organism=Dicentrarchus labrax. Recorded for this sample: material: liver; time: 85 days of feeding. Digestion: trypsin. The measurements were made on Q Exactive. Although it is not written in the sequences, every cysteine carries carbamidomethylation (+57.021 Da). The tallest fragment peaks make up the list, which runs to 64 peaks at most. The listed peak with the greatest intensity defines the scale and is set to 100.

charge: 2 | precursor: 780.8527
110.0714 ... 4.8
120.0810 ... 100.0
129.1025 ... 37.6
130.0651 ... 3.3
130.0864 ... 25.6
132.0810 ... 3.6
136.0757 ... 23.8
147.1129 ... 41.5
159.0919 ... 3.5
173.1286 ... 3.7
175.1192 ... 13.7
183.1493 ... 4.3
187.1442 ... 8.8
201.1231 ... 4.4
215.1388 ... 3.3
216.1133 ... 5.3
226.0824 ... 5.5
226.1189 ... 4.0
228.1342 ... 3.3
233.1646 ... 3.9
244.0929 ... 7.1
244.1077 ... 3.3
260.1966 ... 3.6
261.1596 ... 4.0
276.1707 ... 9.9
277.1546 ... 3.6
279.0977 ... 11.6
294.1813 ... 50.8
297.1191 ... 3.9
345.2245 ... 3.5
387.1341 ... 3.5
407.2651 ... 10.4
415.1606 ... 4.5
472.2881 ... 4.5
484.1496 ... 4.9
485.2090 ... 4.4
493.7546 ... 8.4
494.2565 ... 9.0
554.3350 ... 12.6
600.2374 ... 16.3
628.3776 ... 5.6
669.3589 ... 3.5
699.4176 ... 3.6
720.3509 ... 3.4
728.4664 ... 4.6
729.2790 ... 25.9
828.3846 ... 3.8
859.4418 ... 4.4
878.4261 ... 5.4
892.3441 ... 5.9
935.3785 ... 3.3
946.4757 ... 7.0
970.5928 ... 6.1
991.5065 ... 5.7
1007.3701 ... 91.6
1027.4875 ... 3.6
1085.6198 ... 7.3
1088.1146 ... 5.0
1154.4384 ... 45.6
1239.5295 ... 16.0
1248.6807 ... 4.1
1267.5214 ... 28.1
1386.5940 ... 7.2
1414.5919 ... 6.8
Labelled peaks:
| m/z | ion |
|---|---|
| 120.0810 | imm(F) |
| 1007.3701 | b8 |
| 294.1813 | y2 |
| 1154.4384 | b9 |
| 147.1129 | y1 |
| 129.1025 | y1-18 |
| 1267.5214 | b10 |
| 729.2790 | b6 |
| 130.0864 | y1-17 |
| 136.0757 | imm(Y) |
| 600.2374 | b5 |
| 1239.5295 | a10 |
| 554.3350 | y4 |
| 279.0977 | internal-YD |
| 407.2651 | y3 |
| 276.1707 | y2-18 |
| 1386.5940 | a11 |
| 1414.5919 | b11 |
| 892.3441 | b7 |
| 485.2090 | b4 |
| 261.1596 | internal-FL |
| 233.1646 | internal-FL-28 |
| 277.1546 | y2-17 |
| 669.3589 | y5 |
Possible peptides:
1. [+42.0106]-GNRDDEYDFLFK [high, 99%]
PTMs: acetylation on the N-terminus
Formula: C70H97N17O24
Calculated monoisotopic mass: 1559.6892 Da
Cleavages seen: 8 of 11
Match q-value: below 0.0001
Protein match: small monomeric GTPase (LOC127363700, A0A8P4GJD8)
Protein's organism: Dicentrarchus labrax
Order not shown by the fragments: G1-D4